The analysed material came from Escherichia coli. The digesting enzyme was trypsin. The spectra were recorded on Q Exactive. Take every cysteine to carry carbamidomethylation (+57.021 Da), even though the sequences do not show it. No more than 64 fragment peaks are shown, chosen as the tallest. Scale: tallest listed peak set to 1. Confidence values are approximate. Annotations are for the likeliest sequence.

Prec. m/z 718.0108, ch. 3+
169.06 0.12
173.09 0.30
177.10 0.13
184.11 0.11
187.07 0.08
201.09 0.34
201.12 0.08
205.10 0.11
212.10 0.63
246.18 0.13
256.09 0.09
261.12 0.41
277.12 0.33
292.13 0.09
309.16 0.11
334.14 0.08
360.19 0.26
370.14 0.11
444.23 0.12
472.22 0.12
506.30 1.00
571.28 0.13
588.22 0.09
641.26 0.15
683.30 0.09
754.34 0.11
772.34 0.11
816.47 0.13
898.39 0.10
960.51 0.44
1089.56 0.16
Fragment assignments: 246.18 = y2 +VK; 506.30 = y4 +PY; 816.47 = y7 +VPN; 960.51 = y9 +GS; 1089.56 = y10 +E; 201.09 = b2 +AE; 588.22 = b7; 772.34 = b9 +AI; 641.26 = b8-H2O; 754.34 = b9-H2O; 898.39 = b11-H2O; 173.09 = a2; 169.06 = internal-EG-H2O; 177.10 = internal-GF-CO; 184.11 = internal-PN-CO; 187.07 = internal-EG; 201.12 = internal-IS; 205.10 = internal-GF; 212.10 = internal-PN; 261.12 = internal-PY; 277.12 = internal-FE; 292.13 = internal-SGF; 309.16 = internal-PNP; 334.14 = internal-GFE; 360.19 = internal-PYV; 472.22 = internal-PNPY
Peptide call: AEGGTGDAISGFEGSVPNPYVK (90%)
Elemental formula: C94H142N24O34
Intensity explained: 91%
Bond coverage: 8 of 21
Species: Escherichia coli